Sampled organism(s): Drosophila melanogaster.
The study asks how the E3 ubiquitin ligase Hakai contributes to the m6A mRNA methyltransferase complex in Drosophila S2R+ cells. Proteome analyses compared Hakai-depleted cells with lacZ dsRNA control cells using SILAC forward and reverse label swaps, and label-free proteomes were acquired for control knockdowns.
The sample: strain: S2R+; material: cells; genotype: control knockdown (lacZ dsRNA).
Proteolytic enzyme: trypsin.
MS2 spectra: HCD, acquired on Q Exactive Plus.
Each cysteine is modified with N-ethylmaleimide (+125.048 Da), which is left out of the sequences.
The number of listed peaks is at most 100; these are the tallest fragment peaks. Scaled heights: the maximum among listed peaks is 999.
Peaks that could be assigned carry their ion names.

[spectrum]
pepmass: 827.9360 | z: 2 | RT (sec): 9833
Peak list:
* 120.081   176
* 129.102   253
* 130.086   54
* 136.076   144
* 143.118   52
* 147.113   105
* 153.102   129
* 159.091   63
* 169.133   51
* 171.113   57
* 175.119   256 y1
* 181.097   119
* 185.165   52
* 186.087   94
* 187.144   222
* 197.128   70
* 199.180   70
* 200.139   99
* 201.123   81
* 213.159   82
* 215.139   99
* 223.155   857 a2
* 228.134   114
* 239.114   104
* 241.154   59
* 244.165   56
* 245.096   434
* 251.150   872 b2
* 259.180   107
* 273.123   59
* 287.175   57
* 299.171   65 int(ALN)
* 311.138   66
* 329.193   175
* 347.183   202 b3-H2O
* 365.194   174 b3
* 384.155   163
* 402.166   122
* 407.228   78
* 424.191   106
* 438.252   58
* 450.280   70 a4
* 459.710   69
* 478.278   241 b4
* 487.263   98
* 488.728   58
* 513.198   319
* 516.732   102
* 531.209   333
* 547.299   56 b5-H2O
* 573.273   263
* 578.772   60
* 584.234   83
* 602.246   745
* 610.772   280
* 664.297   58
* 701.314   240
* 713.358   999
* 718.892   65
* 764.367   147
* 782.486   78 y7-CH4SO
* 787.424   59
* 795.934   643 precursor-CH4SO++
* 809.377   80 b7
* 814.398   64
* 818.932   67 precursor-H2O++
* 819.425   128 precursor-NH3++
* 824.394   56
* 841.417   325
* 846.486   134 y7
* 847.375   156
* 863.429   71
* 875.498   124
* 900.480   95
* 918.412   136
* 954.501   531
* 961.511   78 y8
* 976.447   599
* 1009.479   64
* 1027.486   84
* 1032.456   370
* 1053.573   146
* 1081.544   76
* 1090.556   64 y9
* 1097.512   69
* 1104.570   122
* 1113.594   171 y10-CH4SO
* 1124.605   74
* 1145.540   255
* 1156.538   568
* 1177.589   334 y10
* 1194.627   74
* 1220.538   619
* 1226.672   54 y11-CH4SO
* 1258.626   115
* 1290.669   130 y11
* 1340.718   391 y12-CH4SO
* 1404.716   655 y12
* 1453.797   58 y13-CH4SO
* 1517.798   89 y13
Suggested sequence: HINISEDALNM[+15.9949]LIR (very strong)
Formula: C70H119N21O23S; Calculated monoisotopic mass: 1653.8508 Da; Backbone bonds with an ion: 8 of 13; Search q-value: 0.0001; Observed mass: 1653.857 Da; Stretches of unproven order: A8-I13
Probable second peptide in the scan: THFM[+15.9949]SNLANLIPM[+15.9949]PDYNQSPR (3+), giving b2 239.114, y4 487.263, y6 764.367, b7 847.375, b8 918.412, y8 976.447, b9 1032.456, b10 1145.540, y10 1220.538, b11 1258.626